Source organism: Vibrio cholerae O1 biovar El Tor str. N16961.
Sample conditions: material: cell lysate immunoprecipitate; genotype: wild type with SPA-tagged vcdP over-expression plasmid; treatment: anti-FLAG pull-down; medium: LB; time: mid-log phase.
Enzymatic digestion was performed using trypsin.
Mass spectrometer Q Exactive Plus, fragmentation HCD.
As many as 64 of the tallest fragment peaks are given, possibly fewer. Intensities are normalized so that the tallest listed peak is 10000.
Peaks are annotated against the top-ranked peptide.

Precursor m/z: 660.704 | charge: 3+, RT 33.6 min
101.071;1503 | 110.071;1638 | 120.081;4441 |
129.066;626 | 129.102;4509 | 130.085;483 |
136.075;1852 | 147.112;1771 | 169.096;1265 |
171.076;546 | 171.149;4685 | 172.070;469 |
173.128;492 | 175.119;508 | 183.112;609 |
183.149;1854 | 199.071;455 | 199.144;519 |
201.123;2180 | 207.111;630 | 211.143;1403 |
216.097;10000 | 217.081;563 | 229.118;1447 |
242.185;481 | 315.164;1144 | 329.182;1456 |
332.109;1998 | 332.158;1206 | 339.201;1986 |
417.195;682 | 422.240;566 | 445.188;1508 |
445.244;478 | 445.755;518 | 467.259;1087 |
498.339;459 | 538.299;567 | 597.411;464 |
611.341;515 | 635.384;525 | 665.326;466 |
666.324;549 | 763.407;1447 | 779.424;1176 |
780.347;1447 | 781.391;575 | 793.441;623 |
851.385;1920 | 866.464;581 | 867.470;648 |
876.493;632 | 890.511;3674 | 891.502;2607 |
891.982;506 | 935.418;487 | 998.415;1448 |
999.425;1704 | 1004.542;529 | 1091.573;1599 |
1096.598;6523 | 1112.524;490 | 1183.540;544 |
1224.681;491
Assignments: a2 171.149, y1 175.119, b2 199.144, y4 498.339, y5 597.411, y10 1096.598
Putative peptide: VVSEDILKPGTDEVLIPR
Assignment confidence: high
Elemental formula: C88H150N22O29 | From protein: DNA-directed RNA polymerase subunit beta' (rpoC, Q9KV29) | Protein positions: 843-860 | Organism: Vibrio cholerae | Measured neutral mass: 1979.090 Da